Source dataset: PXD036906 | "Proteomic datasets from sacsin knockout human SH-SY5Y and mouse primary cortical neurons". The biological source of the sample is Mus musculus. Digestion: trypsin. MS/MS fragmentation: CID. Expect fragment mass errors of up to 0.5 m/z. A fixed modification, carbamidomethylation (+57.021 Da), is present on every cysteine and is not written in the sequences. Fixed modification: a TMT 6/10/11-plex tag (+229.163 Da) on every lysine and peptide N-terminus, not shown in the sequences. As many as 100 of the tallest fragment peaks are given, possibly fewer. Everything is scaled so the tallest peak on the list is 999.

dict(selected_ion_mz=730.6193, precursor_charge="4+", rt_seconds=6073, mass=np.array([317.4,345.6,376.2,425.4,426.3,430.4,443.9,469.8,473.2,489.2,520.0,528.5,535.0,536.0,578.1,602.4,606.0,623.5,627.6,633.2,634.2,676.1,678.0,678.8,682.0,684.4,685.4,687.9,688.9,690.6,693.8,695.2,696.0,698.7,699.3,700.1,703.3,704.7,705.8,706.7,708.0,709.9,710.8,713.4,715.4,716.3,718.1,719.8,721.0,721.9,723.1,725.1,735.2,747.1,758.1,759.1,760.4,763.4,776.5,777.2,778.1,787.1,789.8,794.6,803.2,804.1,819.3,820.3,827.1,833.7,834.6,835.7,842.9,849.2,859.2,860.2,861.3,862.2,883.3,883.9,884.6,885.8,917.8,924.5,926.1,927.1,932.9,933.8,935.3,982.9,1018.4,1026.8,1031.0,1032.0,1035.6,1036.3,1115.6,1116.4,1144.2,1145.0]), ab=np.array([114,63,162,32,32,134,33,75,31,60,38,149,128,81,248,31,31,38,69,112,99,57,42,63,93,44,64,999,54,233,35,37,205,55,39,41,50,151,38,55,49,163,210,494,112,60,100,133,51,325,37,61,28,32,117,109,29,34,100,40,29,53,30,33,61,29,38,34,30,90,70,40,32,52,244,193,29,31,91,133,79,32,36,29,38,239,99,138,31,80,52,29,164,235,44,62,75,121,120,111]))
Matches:
1. VVNSETPVVVDFHAQW(diox)CGPCK (prob. 0.85)
2. another sequence or form (prob. 0.15)
Modified residues: dioxidation on W16 | Explained intensity: 25% | Backbone bonds with an ion: 8 of 20 | Order not fixed by the main ion series: V1-T6, F12-G18, P19-C20
Peak identities: 687.9 = y15+++; 859.2 = b6+; 1031.0 = y15++; 376.2 = y1+; 1144.2 = b18++; 758.1 = b5+ or b12++; 633.2 = y3+; 776.5 = y10++; 932.9 = y13++; 883.3 = y12++; 833.7 = y11++; 982.9 = y14++